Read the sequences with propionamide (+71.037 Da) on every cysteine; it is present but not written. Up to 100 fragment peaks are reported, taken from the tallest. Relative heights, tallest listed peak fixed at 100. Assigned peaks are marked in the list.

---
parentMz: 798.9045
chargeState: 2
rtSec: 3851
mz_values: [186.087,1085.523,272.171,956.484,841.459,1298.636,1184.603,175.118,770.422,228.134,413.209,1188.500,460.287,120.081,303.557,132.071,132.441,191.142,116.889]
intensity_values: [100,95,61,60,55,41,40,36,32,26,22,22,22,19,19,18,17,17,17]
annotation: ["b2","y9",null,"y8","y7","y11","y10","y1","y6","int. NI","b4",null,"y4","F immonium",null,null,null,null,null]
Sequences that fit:
1. ANINVEN[Deamidated]AFYTLAR [99%]
Modified residues: deamidation on N7
Chemical formula: C71H109N19O23
Monoisotopic mass: 1595.7944 Da
Share of listed intensity explained: 76%
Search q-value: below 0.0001
Source protein: Ras-related protein Rab-8A (RAB8A, A4FV54)
Species: Bos taurus
Precursor neutral mass: 1595.794 Da

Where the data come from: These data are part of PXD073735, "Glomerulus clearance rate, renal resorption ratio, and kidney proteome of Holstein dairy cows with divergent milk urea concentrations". The sample analysed here came from Bos taurus. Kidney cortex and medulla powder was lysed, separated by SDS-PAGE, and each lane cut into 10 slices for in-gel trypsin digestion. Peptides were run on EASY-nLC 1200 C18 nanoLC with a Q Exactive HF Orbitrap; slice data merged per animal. Conditions of this sample: strain: German Holstein; material: kidney cortex and medulla; medium: total mixed ration, 15% crude protein. Proteins were proteolysed with trypsin. Acquired on Q Exactive HF.